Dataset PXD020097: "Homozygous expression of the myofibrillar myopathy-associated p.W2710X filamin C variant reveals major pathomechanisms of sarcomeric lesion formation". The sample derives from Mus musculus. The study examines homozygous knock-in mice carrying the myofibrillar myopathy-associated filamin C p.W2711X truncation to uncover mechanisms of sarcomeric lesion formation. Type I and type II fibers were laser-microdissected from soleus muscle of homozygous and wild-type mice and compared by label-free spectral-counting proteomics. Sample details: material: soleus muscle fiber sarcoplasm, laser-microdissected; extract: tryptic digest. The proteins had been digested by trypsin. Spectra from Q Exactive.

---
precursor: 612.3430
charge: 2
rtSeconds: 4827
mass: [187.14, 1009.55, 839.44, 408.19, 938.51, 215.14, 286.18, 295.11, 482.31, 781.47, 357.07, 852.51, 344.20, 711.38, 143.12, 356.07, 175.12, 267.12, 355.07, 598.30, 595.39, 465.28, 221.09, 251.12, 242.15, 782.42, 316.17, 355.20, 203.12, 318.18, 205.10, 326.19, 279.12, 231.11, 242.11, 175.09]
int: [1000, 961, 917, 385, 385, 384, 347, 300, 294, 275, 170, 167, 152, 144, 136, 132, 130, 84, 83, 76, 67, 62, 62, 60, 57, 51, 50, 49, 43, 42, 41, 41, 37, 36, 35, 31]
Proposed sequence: TIAVGALFFER [0.99]
Monoisotopic mass: 1222.6710 Da | Bonds covered: 7 of 10 | Protein's organism: Mus musculus | Neutral mass: 1222.671 Da | Cleavage: one end was not made by the enzyme | Order taken from the database: T1-I2, F8-E10
Fragment ions: y(1) (175.12), a(2) (187.14), b(2) (215.14), GAL internal (242.15), b(3) (286.18), y(4) (598.30), y(5) (711.38), y(6) (782.42), y(7) (839.44), y(8) (938.51), y(9) (1009.55)